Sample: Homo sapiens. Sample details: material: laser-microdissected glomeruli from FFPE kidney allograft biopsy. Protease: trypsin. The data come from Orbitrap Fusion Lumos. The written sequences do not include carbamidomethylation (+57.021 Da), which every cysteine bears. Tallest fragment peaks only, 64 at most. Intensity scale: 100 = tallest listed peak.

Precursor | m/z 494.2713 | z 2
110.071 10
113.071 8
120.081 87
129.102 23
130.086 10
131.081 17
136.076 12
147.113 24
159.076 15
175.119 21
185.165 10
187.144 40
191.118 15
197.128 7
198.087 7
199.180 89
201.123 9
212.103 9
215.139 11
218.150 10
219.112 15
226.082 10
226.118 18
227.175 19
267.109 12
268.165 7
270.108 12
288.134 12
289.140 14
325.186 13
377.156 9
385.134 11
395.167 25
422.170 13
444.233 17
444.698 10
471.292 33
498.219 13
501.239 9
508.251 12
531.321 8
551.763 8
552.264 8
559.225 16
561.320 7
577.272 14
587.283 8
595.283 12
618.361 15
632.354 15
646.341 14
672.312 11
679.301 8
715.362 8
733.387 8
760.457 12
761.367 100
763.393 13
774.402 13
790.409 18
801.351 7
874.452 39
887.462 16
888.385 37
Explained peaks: 147.113 -> y(1) +K, 218.150 -> y(2) +A, 646.341 -> y(6), 761.367 -> y(7) +D, 874.452 -> y(8) +L, 227.175 -> b(2) +LL, 129.102 -> y(1)-H2O, 130.086 -> y(1)-NH3, 201.123 -> y(2)-NH3, 199.180 -> a(2)
Candidate peptides:
1) LLDDAT[Formyl]LAK (85%)
PTMs: formylation on T6; Molecular formula: C43H74N10O16; Share of listed intensity explained: 30%; Bonds covered: 5 of 8; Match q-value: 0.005